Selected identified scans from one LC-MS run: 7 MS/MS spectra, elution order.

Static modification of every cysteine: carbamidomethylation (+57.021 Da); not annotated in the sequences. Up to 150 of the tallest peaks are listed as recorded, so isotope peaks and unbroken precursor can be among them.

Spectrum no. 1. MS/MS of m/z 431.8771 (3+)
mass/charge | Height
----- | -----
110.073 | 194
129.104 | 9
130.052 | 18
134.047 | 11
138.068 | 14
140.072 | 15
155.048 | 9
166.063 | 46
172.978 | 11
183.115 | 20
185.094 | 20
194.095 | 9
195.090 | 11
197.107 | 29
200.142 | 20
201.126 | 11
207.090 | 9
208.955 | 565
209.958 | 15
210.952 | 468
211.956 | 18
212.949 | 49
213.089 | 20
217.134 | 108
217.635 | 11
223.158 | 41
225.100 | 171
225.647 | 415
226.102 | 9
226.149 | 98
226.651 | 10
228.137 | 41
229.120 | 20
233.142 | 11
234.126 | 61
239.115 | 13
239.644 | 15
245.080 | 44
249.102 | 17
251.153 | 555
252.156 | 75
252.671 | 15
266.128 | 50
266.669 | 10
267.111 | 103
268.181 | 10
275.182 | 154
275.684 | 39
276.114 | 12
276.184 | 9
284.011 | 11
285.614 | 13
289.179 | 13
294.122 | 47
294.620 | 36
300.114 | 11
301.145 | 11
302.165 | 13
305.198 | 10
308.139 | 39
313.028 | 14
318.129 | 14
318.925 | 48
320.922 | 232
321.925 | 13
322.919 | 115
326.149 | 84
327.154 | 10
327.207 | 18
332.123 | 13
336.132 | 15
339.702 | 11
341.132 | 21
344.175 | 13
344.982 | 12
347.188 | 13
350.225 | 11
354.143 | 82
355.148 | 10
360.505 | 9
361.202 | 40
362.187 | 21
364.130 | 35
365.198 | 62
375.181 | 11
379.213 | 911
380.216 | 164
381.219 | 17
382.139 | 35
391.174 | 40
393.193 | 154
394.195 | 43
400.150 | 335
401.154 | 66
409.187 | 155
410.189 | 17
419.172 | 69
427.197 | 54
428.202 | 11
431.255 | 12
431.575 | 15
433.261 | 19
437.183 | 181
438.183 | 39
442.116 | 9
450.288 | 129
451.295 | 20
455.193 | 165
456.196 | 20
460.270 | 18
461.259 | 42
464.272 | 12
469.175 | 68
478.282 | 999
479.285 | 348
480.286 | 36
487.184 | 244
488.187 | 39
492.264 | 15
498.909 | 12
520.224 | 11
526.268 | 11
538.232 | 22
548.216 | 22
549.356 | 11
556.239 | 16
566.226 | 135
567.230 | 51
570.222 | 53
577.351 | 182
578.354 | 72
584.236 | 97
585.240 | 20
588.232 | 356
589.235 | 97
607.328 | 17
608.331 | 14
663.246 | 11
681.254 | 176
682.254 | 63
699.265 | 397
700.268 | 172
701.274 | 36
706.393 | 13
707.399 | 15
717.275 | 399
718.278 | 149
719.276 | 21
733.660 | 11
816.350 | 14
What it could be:
1) LHQVVETSHED (confidence 0.99)
Theoretical neutral mass: 1292.5997 Da
Order not fixed by the main ion series: L1-H2, H9-E10
Fragment assignments:
110.073 imm H
134.047 y1
197.107 internal SH-CO
200.142 internal QV-CO
201.126 internal VE-CO
207.090 internal SH-H2O
223.158 a2
225.100 internal SH
226.102 internal SH 13C
228.137 internal QV
229.120 internal VE
233.142 b2-H2O
239.115 internal HE-CO
239.644 b4 2+
245.080 y2-H2O
249.102 internal HE-H2O
251.153 b2
252.156 b2 13C
266.128 internal HQ
267.111 internal HE
285.614 y5-H2O 2+
289.179 b5 2+
294.620 y5 2+
308.139 internal TSH-H2O
326.149 internal TSH
327.154 internal TSH 13C
327.207 internal QVV
336.132 internal SHE-H2O
354.143 internal SHE
355.148 internal SHE 13C
361.202 b3-H2O
362.187 b3-NH3
365.198 internal HQV
379.213 b3
380.216 b3 13C
381.219 b3 13C2
382.139 y3-H2O
400.150 y3
401.154 y3 13C
450.288 a4
451.295 a4 13C
455.193 internal ETSH
456.196 internal ETSH 13C
460.270 b4-H2O
461.259 b4-NH3
469.175 y4-H2O
478.282 b4
479.285 b4 13C
480.286 b4 13C2
487.184 y4
488.187 y4 13C
549.356 a5
570.222 y5-H2O
577.351 b5
578.354 b5 13C
588.232 y5
589.235 y5 13C
699.265 y6-H2O
700.268 y6-H2O 13C
701.274 y6-H2O 13C2
706.393 b6
717.275 y6
718.278 y6 13C
719.276 y6 13C2
816.350 y7

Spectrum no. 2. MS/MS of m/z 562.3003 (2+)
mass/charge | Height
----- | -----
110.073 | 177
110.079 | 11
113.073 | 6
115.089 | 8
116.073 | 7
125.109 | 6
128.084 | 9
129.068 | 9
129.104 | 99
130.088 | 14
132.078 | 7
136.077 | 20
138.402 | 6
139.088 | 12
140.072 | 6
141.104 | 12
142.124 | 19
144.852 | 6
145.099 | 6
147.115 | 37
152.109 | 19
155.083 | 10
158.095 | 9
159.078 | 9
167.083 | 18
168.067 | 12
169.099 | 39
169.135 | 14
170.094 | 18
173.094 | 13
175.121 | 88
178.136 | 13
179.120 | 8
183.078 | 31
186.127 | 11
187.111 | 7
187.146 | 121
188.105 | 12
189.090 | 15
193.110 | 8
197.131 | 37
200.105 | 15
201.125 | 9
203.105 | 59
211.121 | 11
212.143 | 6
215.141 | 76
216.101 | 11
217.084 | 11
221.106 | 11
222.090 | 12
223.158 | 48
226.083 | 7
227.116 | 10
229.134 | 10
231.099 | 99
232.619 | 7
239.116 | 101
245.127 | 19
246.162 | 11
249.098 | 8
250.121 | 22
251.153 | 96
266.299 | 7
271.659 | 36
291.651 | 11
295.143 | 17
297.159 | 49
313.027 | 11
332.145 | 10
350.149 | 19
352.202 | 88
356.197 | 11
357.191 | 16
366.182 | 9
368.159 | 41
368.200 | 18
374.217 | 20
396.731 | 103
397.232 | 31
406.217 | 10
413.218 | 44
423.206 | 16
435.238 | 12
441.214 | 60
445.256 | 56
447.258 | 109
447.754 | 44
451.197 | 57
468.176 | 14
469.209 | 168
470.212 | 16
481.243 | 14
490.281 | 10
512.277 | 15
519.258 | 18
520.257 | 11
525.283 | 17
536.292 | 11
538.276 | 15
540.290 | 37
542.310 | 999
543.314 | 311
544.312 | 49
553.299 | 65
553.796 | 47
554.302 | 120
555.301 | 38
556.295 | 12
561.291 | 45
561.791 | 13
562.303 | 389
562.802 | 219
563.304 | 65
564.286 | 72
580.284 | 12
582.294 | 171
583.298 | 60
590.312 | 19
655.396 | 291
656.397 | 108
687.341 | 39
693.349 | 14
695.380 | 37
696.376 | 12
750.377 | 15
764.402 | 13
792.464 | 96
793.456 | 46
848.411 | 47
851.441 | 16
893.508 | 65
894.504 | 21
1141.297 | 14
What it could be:
1) TETHLPAQAR (confidence 0.99)
Theoretical neutral mass: 1122.5782 Da
Order not fixed by the main ion series: T1-E2
Fragment assignments:
110.073 imm H
141.104 internal PA-CO
158.095 y1-NH3
169.099 internal PA
175.121 y1
200.105 internal AQ
203.105 a2
211.121 internal TH-CO
221.106 internal TH-H2O
223.158 internal HL-CO
229.134 y2-NH3
231.099 b2
239.116 internal TH
246.162 y2
251.153 internal HL
271.659 y5 2+
291.651 b5 2+
297.159 internal PAQ
332.145 b3
350.149 internal ETH-H2O
352.202 internal THL
357.191 y3-NH3
368.159 internal ETH
374.217 y3
396.731 y7 2+
397.232 y7 2+ 13C
441.214 a4
445.256 y4
447.258 y8 2+
451.197 b4-H2O
469.209 b4
470.212 b4 13C
481.243 internal ETHL
525.283 y5-NH3
542.310 y5
543.314 y5 13C
553.299 precursor-H2O 2+
553.796 precursor-H2O 2+ 13C
554.302 a5
555.301 a5 13C
562.303 precursor 2+
562.802 precursor 2+ 13C
563.304 precursor 2+ 13C2
564.286 b5-H2O
582.294 b5
583.298 b5 13C
655.396 y6
656.397 y6 13C
893.508 y8
894.504 y8 13C

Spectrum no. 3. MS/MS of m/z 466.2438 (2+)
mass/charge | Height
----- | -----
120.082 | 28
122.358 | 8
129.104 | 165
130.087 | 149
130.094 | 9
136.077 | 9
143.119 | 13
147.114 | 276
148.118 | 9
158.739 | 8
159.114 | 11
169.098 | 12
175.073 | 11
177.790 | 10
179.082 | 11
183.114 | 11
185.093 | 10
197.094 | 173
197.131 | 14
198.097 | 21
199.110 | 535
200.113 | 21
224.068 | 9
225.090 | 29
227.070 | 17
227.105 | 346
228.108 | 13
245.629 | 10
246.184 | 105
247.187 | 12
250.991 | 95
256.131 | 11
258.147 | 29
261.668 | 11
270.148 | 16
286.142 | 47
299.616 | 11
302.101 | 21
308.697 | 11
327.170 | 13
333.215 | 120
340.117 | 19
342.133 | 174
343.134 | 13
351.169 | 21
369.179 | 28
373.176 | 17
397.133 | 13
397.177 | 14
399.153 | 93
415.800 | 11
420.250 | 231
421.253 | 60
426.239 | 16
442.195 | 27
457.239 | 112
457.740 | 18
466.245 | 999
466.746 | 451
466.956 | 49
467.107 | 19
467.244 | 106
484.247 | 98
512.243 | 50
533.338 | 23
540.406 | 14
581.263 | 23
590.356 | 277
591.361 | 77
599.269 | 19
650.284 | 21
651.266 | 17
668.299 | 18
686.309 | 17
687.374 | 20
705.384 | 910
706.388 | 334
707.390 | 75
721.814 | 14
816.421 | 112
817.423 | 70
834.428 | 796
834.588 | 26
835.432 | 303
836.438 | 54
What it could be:
1) PEDGISSVK (confidence 0.99)
Theoretical neutral mass: 930.4658 Da
Order not fixed by the main ion series: none
Fragment assignments:
129.104 y1-H2O
130.087 y1-NH3
147.114 y1
148.118 y1 13C
175.073 internal SS
199.110 a2
200.113 a2 13C
227.105 b2
228.108 b2 13C
246.184 y2
247.187 y2 13C
258.147 internal GIS
286.142 internal DGI
302.101 internal EDG
333.215 y3
342.133 b3
343.134 b3 13C
373.176 internal DGIS
399.153 b4
420.250 y4
421.253 y4 13C
457.239 precursor-H2O 2+
457.740 precursor-H2O 2+ 13C
466.245 precursor 2+
466.746 precursor 2+ 13C
467.244 precursor 2+ 13C2
484.247 a5
512.243 b5
533.338 y5
581.263 b6-H2O
590.356 y6
591.361 y6 13C
599.269 b6
668.299 b7-H2O
686.309 b7
687.374 y7-H2O
705.384 y7
706.388 y7 13C
707.390 y7 13C2
816.421 y8-H2O
817.423 y8-H2O 13C
834.428 y8
835.432 y8 13C
836.438 y8 13C2

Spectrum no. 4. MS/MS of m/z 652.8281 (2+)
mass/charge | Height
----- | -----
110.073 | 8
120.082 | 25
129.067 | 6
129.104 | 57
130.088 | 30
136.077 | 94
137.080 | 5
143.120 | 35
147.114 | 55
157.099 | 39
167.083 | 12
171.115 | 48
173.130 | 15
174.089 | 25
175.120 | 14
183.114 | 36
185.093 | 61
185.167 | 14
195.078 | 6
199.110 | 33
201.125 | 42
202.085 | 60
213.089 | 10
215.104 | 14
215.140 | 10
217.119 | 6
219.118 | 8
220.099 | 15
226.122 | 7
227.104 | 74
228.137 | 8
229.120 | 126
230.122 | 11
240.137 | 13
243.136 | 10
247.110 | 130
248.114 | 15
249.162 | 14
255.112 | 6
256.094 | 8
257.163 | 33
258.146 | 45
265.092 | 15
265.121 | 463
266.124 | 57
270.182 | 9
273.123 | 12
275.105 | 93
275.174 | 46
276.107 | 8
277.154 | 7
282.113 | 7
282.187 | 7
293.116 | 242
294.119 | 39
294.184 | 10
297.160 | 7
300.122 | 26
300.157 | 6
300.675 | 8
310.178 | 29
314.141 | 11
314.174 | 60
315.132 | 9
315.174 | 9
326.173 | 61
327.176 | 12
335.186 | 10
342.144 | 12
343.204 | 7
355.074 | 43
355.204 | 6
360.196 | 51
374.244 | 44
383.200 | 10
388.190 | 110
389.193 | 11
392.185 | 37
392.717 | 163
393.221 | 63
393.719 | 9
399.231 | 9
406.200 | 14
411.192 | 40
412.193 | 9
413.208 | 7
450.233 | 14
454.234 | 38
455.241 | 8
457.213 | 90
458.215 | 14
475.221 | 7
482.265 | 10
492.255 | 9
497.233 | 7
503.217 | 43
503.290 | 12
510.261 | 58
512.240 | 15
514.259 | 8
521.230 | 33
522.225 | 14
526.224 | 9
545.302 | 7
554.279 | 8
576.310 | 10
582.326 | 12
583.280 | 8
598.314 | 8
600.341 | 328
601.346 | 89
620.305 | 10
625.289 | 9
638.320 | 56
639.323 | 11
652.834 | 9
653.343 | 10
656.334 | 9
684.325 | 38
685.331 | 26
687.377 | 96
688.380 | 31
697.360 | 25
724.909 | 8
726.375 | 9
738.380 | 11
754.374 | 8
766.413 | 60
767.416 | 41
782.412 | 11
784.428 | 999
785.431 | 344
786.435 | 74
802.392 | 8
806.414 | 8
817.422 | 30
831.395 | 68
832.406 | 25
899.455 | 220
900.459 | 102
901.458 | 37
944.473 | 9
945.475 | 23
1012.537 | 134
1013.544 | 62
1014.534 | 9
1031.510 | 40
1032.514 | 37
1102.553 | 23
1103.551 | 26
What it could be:
1) EYLDPSPEVQK (confidence 0.99)
Theoretical neutral mass: 1303.6296 Da
Order not fixed by the main ion series: E1-Y2
Fragment assignments:
129.104 y1-H2O
130.088 y1-NH3
136.077 imm Y
137.080 imm Y 13C
147.114 y1
157.099 internal PS-CO
167.083 internal PS-H2O
185.093 internal PS
199.110 internal PE-CO
201.125 internal LD-CO
213.089 internal DP
227.104 internal PE
228.137 internal VQ
229.120 internal LD
230.122 internal LD 13C
257.163 y2-H2O
258.146 y2-NH3
265.121 a2
266.124 a2 13C
275.105 b2-H2O
275.174 y2
276.107 b2-H2O 13C
282.113 internal DPS-H2O
293.116 b2
294.119 b2 13C
300.122 internal DPS
300.675 y5 2+
314.141 internal SPE
326.173 internal LDP
327.176 internal LDP 13C
335.186 y6-H2O 2+
374.244 y3
388.190 b3-H2O
389.193 b3-H2O 13C
392.185 internal YLD
392.717 y7 2+
393.221 y7 2+ 13C
393.719 y7 2+ 13C2
406.200 b3
411.192 internal PSPE
412.193 internal PSPE 13C
413.208 internal LDPS
450.233 y8 2+
454.234 internal PEVQ
455.241 internal PEVQ 13C
503.217 b4-H2O
503.290 y4
510.261 internal PSPEV
521.230 b4
582.326 y5-H2O
600.341 y5
601.346 y5 13C
638.320 internal PSPEVQ
639.323 internal PSPEVQ 13C
687.377 y6
688.380 y6 13C
766.413 y7-H2O
767.416 y7-H2O 13C
784.428 y7
785.431 y7 13C
786.435 y7 13C2
899.455 y8
900.459 y8 13C
901.458 y8 13C2
1012.537 y9
1013.544 y9 13C

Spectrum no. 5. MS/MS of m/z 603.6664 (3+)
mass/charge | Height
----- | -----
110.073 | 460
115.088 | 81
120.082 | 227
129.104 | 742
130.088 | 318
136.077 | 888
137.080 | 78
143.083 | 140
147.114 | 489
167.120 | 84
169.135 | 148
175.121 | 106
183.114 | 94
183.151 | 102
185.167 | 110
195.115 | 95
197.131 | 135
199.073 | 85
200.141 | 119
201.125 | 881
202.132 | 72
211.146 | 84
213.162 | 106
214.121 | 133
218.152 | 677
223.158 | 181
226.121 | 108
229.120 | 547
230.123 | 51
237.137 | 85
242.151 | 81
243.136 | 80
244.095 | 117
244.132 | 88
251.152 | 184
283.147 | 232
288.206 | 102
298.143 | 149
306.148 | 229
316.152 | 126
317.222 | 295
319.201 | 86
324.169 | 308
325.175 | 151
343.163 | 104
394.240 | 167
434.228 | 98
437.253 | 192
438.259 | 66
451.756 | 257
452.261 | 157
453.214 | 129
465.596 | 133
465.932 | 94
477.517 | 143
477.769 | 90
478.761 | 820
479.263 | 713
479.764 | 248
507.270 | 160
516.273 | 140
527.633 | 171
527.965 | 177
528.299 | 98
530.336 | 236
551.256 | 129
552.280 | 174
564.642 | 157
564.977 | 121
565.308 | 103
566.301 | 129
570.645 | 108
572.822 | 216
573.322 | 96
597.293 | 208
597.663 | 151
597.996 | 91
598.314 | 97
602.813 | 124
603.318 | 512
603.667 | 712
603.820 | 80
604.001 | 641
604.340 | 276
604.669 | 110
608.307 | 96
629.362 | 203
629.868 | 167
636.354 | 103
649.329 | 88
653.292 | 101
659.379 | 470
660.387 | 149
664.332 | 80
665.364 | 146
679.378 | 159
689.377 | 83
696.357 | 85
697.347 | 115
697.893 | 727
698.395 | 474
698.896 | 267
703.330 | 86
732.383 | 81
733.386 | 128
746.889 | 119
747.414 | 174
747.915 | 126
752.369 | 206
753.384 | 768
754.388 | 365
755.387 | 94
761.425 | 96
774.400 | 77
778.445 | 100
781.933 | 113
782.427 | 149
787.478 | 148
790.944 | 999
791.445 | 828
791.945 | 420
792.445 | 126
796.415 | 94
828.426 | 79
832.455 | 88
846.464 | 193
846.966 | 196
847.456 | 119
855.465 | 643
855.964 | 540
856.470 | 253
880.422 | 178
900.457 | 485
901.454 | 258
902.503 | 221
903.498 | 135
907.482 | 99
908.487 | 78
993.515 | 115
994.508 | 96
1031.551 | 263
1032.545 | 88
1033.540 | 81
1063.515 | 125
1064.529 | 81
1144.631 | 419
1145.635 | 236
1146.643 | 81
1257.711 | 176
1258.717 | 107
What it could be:
1) VESVHILEDKENVVAK (confidence 0.99)
Theoretical neutral mass: 1807.9680 Da
Order not fixed by the main ion series: none
Fragment assignments:
110.073 imm H
129.104 y1-H2O
130.088 y1-NH3
147.114 y1
200.141 y2-H2O
201.125 a2
214.121 internal NV
218.152 y2
223.158 internal HI-CO
229.120 b2
230.123 b2 13C
237.137 internal VH
243.136 internal LE
244.095 internal EN
244.132 internal DK
251.152 internal HI
298.143 b3-H2O
316.152 b3
317.222 y3
324.169 internal SVH
325.175 internal SVH 13C
343.163 internal ENV
394.240 y7 2+
437.253 internal SVHI
438.259 internal SVHI 13C
451.756 y8 2+
452.261 y8 2+ 13C
453.214 internal ESVH
507.270 y9-H2O 2+
516.273 y9 2+
527.633 y14 3+
527.965 y14 3+ 13C
528.299 y14 3+ 13C2
530.336 y5
552.280 b5
570.645 y15 3+
572.822 y10 2+
573.322 y10 2+ 13C
597.663 precursor-H2O 3+
597.996 precursor-H2O 3+ 13C
603.667 precursor 3+
604.001 precursor 3+ 13C
604.340 precursor 3+ 13C2
604.669 precursor 3+ 13C3
629.362 y11 2+
629.868 y11 2+ 13C
659.379 y6
660.387 y6 13C
665.364 b6
689.377 y12-NH3 2+
697.347 b12 2+
697.893 y12 2+
698.395 y12 2+ 13C
698.896 y12 2+ 13C2
746.889 b13 2+
747.414 y13 2+
747.915 y13 2+ 13C
778.445 b7
781.933 y14-H2O 2+
782.427 y14-NH3 2+
787.478 y7
790.944 y14 2+
791.445 y14 2+ 13C
791.945 y14 2+ 13C2
792.445 y14 2+ 13C3
796.415 b14 2+
846.464 y15-H2O 2+
846.966 y15-H2O 2+ 13C
855.465 y15 2+
855.964 y15 2+ 13C
856.470 y15 2+ 13C2
902.503 y8
907.482 b8
908.487 b8 13C
1031.551 y9
1144.631 y10
1145.635 y10 13C
1146.643 y10 13C2
1257.711 y11
1258.717 y11 13C

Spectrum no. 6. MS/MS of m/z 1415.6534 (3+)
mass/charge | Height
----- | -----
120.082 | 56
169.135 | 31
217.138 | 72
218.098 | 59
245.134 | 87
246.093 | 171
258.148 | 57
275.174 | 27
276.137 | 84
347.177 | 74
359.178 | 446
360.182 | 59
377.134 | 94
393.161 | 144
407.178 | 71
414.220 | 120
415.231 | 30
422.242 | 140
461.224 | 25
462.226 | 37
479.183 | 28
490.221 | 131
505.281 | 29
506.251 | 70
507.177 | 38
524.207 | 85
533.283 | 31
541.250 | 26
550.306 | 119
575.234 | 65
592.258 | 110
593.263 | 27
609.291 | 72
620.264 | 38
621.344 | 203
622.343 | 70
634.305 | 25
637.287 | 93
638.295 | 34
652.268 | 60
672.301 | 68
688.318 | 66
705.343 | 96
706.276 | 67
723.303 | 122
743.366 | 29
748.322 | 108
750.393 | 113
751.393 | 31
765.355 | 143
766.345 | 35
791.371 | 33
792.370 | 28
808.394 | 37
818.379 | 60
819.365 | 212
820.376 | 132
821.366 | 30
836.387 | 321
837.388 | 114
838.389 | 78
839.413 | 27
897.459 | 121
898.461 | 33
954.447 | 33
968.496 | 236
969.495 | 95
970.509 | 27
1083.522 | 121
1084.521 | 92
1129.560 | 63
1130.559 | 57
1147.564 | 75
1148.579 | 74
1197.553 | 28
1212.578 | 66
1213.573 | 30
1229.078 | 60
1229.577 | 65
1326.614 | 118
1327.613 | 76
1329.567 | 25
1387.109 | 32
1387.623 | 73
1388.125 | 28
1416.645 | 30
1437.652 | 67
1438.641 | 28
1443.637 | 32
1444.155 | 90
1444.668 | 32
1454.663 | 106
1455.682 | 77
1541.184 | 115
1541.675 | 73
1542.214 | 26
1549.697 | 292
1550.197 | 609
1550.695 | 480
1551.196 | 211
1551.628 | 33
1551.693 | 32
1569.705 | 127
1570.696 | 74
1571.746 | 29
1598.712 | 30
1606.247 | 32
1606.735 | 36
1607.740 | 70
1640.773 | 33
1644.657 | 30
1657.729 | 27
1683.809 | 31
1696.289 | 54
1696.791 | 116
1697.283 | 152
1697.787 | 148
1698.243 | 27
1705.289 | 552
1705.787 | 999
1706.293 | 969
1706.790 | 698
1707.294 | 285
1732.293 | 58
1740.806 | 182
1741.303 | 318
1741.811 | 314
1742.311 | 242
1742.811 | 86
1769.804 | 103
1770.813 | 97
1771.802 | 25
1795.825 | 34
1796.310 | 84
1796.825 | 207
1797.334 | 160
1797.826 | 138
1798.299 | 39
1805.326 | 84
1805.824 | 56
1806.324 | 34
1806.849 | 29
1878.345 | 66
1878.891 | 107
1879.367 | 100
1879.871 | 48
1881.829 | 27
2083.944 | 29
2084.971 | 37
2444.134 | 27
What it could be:
1) IMNMFQAPTLPDISDDKDEWQSLDQNEDAFEAQFQK (confidence 0.99)
Theoretical neutral mass: 4243.8991 Da
Order not fixed by the main ion series: I1-M2, P8-T9, P11-D12, S14-E19, W20-Q21, S22-L23, Q35-K36
Fragment assignments:
120.082 imm F
217.138 a2
218.098 internal MN-CO
245.134 b2
246.093 internal MN
258.148 y2-NH3
275.174 y2
276.137 internal FQ
347.177 internal FQA
359.178 b3
360.182 b3 13C
377.134 internal MNM
393.161 internal NMF
407.178 internal MFQ
422.242 y3
462.226 a4
490.221 b4
524.207 internal MNMF
533.283 y4-NH3
550.306 y4
609.291 a5
620.264 b5-NH3
621.344 y5
622.343 y5 13C
637.287 b5
638.295 b5 13C
748.322 b6-NH3
750.393 y6
751.393 y6 13C
765.355 b6
808.394 a7
818.379 b7-H2O
819.365 b7-NH3
836.387 b7
837.388 b7 13C
838.389 b7 13C2
897.459 y7
898.461 y7 13C
968.496 y8
969.495 y8 13C
1083.522 y9
1084.521 y9 13C
1129.560 b10-H2O
1130.559 b10-H2O 13C
1147.564 b10
1212.578 y10
1213.573 y10 13C
1326.614 y11
1327.613 y11 13C
1387.109 y23 2+
1387.623 b24-NH3 2+
1388.125 b24-NH3 2+ 13C
1437.652 y12-NH3
1443.637 y24 2+
1454.663 y12
1541.184 y26-NH3 2+
1541.675 y26-NH3 2+ 13C
1549.697 y26 2+
1550.197 y26 2+ 13C
1550.695 y26 2+ 13C2
1551.196 y26 2+ 13C3
1569.705 y13
1570.696 y13 13C
1606.247 y27 2+
1606.735 y27 2+ 13C
1696.289 y29-H2O 2+
1696.791 y29-H2O 2+ 13C
1697.283 y29-H2O 2+ 13C2
1697.787 y29-H2O 2+ 13C3
1705.289 y29 2+
1705.787 y29 2+ 13C
1706.293 y29 2+ 13C2
1706.790 y29 2+ 13C3
1732.293 y30-NH3 2+
1740.806 y30 2+
1741.303 y30 2+ 13C
1741.811 y30 2+ 13C2
1742.311 y30 2+ 13C3
1769.804 y15
1770.813 y15 13C
1771.802 y15 13C2
1795.825 y31-H2O 2+
1796.310 y31-NH3 2+
1796.825 y31-NH3 2+ 13C
1797.334 y31-NH3 2+ 13C2
1797.826 y31-NH3 2+ 13C3
1878.345 y32 2+
2083.944 y17

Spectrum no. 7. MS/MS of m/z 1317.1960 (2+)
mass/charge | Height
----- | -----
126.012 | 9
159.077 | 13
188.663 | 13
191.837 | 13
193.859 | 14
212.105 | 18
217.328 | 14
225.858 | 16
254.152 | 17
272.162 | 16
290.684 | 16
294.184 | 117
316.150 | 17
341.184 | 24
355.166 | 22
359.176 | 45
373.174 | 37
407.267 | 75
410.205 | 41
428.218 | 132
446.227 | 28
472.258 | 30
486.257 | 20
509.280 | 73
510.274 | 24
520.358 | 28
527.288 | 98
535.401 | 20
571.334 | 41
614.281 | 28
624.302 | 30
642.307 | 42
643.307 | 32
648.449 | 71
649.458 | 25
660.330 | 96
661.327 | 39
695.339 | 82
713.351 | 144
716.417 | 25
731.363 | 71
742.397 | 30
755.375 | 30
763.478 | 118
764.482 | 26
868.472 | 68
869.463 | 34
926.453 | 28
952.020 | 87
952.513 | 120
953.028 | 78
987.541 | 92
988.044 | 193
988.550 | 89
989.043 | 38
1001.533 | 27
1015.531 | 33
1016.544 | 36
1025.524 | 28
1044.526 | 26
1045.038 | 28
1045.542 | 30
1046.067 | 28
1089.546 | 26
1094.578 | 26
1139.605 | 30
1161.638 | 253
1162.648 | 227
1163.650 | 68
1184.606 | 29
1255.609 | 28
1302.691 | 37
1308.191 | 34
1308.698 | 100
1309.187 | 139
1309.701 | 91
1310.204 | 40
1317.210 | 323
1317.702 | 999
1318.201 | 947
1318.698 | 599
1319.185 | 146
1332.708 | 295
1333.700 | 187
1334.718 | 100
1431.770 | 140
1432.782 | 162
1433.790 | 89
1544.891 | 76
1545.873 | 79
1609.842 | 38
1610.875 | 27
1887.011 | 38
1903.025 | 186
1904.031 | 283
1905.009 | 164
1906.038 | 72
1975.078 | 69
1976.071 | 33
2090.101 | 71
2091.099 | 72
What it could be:
1) SSLGTVDAPNFIVGNPWDDKLIFK (confidence 0.90)
Theoretical neutral mass: 2632.3537 Da
Order not fixed by the main ion series: S1-T5, V6-D7, P9-F11, G14-N15, P16-D18, F23-K24
Fragment assignments:
159.077 internal GT
212.105 internal PN
254.152 internal LGT-H2O
272.162 internal LGT
294.184 y2
316.150 internal TVD
359.176 internal PNF
373.174 internal GTVD
407.267 y3
428.218 b5-H2O
446.227 b5
472.258 internal PNFI
520.358 y4
527.288 b6-H2O
642.307 b7-H2O
643.307 b7-H2O 13C
648.449 y5
649.458 y5 13C
660.330 b7
661.327 b7 13C
713.351 b8-H2O
731.363 b8
755.375 internal PWDDKL
763.478 y6
764.482 y6 13C
952.020 y16 2+
952.513 y16 2+ 13C
987.541 y17 2+
988.044 y17 2+ 13C
988.550 y17 2+ 13C2
1089.546 b11
1094.578 y19 2+
1161.638 y9
1162.648 y9 13C
1163.650 y9 13C2
1184.606 b12-H2O
1308.191 precursor-H2O 2+
1308.698 precursor-NH3 2+
1332.708 y11
1333.700 y11 13C
1431.770 y12
1432.782 y12 13C
1433.790 y12 13C2
1903.025 y16
1904.031 y16 13C

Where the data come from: The analysed material came from Homo sapiens. Precursor fragmentation: HCD.